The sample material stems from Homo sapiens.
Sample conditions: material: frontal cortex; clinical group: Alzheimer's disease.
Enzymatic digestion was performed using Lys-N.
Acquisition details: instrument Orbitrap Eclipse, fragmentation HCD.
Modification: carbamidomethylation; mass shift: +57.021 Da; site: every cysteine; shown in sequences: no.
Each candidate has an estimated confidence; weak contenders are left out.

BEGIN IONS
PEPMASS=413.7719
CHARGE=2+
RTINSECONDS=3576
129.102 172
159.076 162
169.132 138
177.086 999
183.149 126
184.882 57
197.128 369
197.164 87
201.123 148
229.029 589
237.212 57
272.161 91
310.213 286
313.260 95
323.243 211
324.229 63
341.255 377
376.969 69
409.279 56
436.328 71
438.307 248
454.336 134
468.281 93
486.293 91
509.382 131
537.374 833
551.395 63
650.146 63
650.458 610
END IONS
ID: KLVPVLSA
Match probability: 0.98
Modified residues: none; Theoretical neutral mass: 825.5324 Da; Mass error: -3.8 ppm; Explained intensity: 77%; Protein's organism: Homo sapiens; Neutral mass: 825.529 Da; Stretches of unproven order: K1-V3, S7-A8
Assigned peaks:
177.09: y2
486.29: y5
341.26: b3
438.31: b4
537.37: b5
650.46: b6
159.08: y2-H2O
272.16: y3-H2O
468.28: y5-H2O
323.24: b3-H2O
324.23: b3-NH3
313.26: a3
509.38: a5
169.13: internal VP-CO
197.13: internal VP
201.12: internal LS
310.21: internal LVP
409.28: internal LVPV